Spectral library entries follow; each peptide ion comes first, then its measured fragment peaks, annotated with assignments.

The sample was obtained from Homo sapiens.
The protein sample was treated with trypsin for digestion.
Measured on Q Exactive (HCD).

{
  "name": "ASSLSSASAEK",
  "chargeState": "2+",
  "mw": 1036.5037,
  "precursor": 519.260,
  "ions": [[101.07, 5], [102.06, 17, "imm(E)"], [110.07, 70], [113.07, 27], [115.09, 16], [117.07, 8], [120.08, 12], [122.07, 12], [127.09, 11], [129.07, 10], [129.10, 39, "y1-18"], [130.05, 9], [130.09, 13, "y1-17"], [131.08, 47, "a2"], [136.08, 14], [141.07, 16, "b2-18"], [143.12, 5], [147.08, 9], [147.11, 27, "y1"], [156.08, 10], [157.06, 10], [158.09, 11], [159.08, 46, "b2"], [167.06, 31], [167.09, 74], [173.13, 57], [175.12, 31], [183.08, 9], [186.12, 9], [201.12, 20], [207.09, 10], [210.09, 24], [221.10, 30], [228.10, 74, "b3-18"], [235.08, 11], [246.11, 22, "b3"], [249.10, 47], [252.11, 26], [258.14, 10, "y2-18"], [266.16, 10], [270.14, 11], [276.16, 12, "y2"], [294.16, 10], [299.06, 81], [310.18, 8], [313.19, 9], [331.21, 17], [341.18, 9, "b4-18"], [344.98, 17], [378.14, 15], [382.15, 14], [415.04, 12], [431.22, 16, "y9-18^2+"], [434.22, 11, "y4"], [460.25, 12], [505.26, 12, "y5"], [589.29, 8], [592.30, 27, "y6"], [660.34, 17], [661.33, 9], [679.33, 100, "y7"], [789.37, 16], [792.41, 21, "y8"], [879.44, 32, "y9"]]
}
P(correct): 99%

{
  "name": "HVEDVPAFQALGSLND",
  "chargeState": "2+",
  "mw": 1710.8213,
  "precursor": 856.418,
  "ions": [[101.07, 29, "imm(Q)"], [102.06, 5, "imm(E)"], [110.07, 37, "imm(H)"], [120.08, 100, "imm(F)"], [129.10, 36], [130.09, 12], [133.04, 8], [136.08, 33], [138.05, 13], [143.12, 23, "int(LG-28)"], [147.11, 17], [157.13, 10], [159.08, 8], [169.10, 10, "int(PA)"], [171.11, 10, "int(LG)"], [173.13, 14, "int(SL-28)"], [175.12, 12], [177.10, 9], [183.11, 10, "int(SL-18)"], [183.15, 12], [189.05, 5], [200.14, 14, "int(LN-28)"], [201.12, 15, "int(SL)"], [209.14, 20, "a2"], [211.14, 11], [215.14, 38], [226.12, 9], [227.10, 10], [228.13, 33, "int(LN)"], [231.06, 19, "y2-17"], [237.13, 30, "b2"], [240.14, 21, "int(LGS-18)"], [242.15, 9, "int(ALG)"], [243.13, 36], [244.17, 8], [248.09, 56, "y2"], [258.10, 22], [258.15, 13, "int(LGS)"], [276.13, 18, "int(FQ)"], [344.15, 15, "y3-17"], [357.18, 31], [361.17, 10, "y3"], [375.20, 16], [444.22, 18, "int(PAFQ)"], [448.22, 17, "b8^2+"], [481.21, 31, "b4"], [505.23, 10, "y5"], [512.25, 11, "b9^2+"], [515.26, 10, "int(PAFQA)"], [547.77, 25, "b10^2+"], [552.28, 14, "a5"], [559.32, 12], [580.27, 62, "b5"], [618.31, 10, "y6"], [688.36, 15], [748.36, 29, "b7"], [835.43, 32], [895.44, 16, "b8"], [1023.49, 16, "b9"], [1062.56, 15], [1094.53, 21, "b10"], [1207.61, 14, "b11"], [1304.66, 9], [1305.66, 10]]
}
P(correct): 99%

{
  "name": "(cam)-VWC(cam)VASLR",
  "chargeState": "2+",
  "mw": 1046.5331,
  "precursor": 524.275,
  "ions": [[101.07, 6], [102.06, 4], [110.07, 3], [120.08, 31], [127.09, 5], [129.10, 100, "a1"], [130.07, 5], [130.09, 3], [132.08, 3], [133.04, 4, "imm(C(cam))"], [136.08, 3], [141.10, 2], [143.12, 10, "int(VA-28)"], [144.08, 5], [147.11, 4], [158.09, 3, "y1-17"], [159.09, 31, "imm(W)"], [167.08, 2], [169.13, 2], [170.06, 3], [171.09, 3], [171.11, 2, "int(VA)"], [173.13, 3, "int(SL-28)"], [175.12, 16, "y1"], [181.06, 2], [183.15, 2], [184.11, 36], [198.12, 2], [199.07, 2], [199.09, 5], [201.12, 4, "int(SL)"], [212.10, 9], [214.16, 7], [226.08, 3], [226.12, 2], [232.11, 5, "int(C(cam)V-28)"], [234.12, 2], [244.09, 2], [254.15, 2], [256.20, 2], [260.11, 3, "int(C(cam)V)"], [270.16, 7], [271.18, 2, "y2-17"], [275.21, 3], [288.20, 2, "y2"], [298.16, 5], [315.18, 24, "a2"], [319.12, 2, "int(WC(cam)-28)"], [328.13, 2], [331.14, 2, "int(C(cam)VA)"], [343.18, 7, "b2"], [347.12, 2, "int(WC(cam))"], [358.21, 2, "y3-17"], [359.17, 3], [375.24, 4, "y3"], [412.20, 2], [446.27, 12, "y4"], [503.21, 2, "b3"], [545.34, 16, "y5"], [688.35, 3, "y6-17"], [705.37, 49, "y6"], [708.33, 3], [806.45, 6], [891.45, 23, "y7"]]
}
P(correct): 85%

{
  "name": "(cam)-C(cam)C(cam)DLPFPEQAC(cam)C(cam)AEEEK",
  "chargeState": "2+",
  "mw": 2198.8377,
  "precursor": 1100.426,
  "ions": [[101.07, 5, "imm(Q)"], [120.08, 4, "imm(F)"], [126.06, 2], [129.10, 7, "y1-18"], [130.09, 2, "y1-17"], [136.08, 2], [138.06, 6], [143.12, 9], [147.11, 5, "y1"], [168.07, 2], [175.12, 5], [190.06, 24, "a1"], [196.07, 6], [204.09, 5], [213.03, 2], [217.13, 2, "int(PF-28)"], [230.11, 2], [235.09, 14], [245.13, 4, "int(PF)"], [258.15, 2, "y2-18"], [270.05, 2], [276.16, 4, "y2"], [340.06, 2], [350.10, 6, "a2"], [355.16, 5, "int(PEQ)"], [378.09, 18, "b2"], [385.08, 4], [402.11, 9], [405.20, 2, "y3"], [419.07, 2], [428.29, 2], [448.10, 9], [459.06, 2], [476.09, 2], [493.12, 100, "b3"], [534.24, 4, "y4"], [578.21, 17, "a4"], [605.27, 2, "y5"], [606.20, 34, "b4"], [642.81, 2], [675.77, 2, "y11^2+"], [678.83, 2], [703.25, 6, "b5"], [765.31, 5, "y6"], [798.35, 2], [850.32, 3, "b6"], [854.36, 2, "y14^2+"], [925.34, 9, "y7"], [946.35, 2], [996.37, 7, "y8"], [1046.53, 2], [1047.54, 2], [1055.55, 7], [1082.57, 4], [1124.44, 4, "y9"], [1184.58, 4], [1185.61, 2], [1253.49, 2, "y10"], [1350.53, 42, "y11"], [1414.70, 4], [1497.58, 3, "y12"], [1594.65, 39, "y13"], [1707.74, 2, "y14"], [1822.72, 2]]
}
P(correct): 90%

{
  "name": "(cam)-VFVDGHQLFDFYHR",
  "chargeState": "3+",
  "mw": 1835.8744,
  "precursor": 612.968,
  "ions": [[101.07, 3, "imm(Q)"], [102.06, 2], [110.07, 15, "imm(H)"], [120.08, 22, "imm(F)"], [129.10, 100, "a1"], [132.08, 4], [136.08, 4, "imm(Y)"], [143.12, 5], [147.11, 1], [158.09, 2, "y1-17"], [167.09, 3, "int(GH-28)"], [175.12, 13, "y1"], [177.10, 2], [187.14, 2], [195.09, 6, "int(GH)"], [197.13, 2], [199.18, 1], [203.15, 5], [215.14, 1], [219.15, 2], [229.15, 3], [231.15, 9], [244.17, 4], [256.20, 3], [258.14, 1], [259.15, 5], [266.12, 2, "int(HQ)"], [272.16, 9], [276.17, 26, "a2"], [282.12, 1], [290.19, 4], [295.15, 2, "y2-17"], [304.17, 6, "b2"], [310.12, 3, "int(DGH)"], [312.18, 5, "y2"], [318.18, 2], [323.15, 2, "int(GHQ)"], [381.19, 5], [385.24, 3], [409.18, 3, "int(VDGH)"], [426.21, 2], [438.17, 3, "int(DGHQ)"], [475.24, 4, "y3"], [528.26, 2], [537.24, 4], [551.26, 2], [556.25, 2], [560.30, 2], [609.40, 1], [622.31, 11, "y4"], [650.33, 2], [660.32, 3, "y10^2+"], [684.32, 2], [717.83, 3, "y11^2+"], [722.48, 2], [737.34, 5, "y5"], [767.37, 6, "y12^2+"], [797.40, 2], [840.90, 3, "y13^2+"], [841.40, 5, "y13^2+ iso1"], [884.41, 11, "y6"], [997.49, 10, "y7"], [1108.53, 2, "y8-17"], [1125.55, 7, "y8"]]
}
P(correct): 85%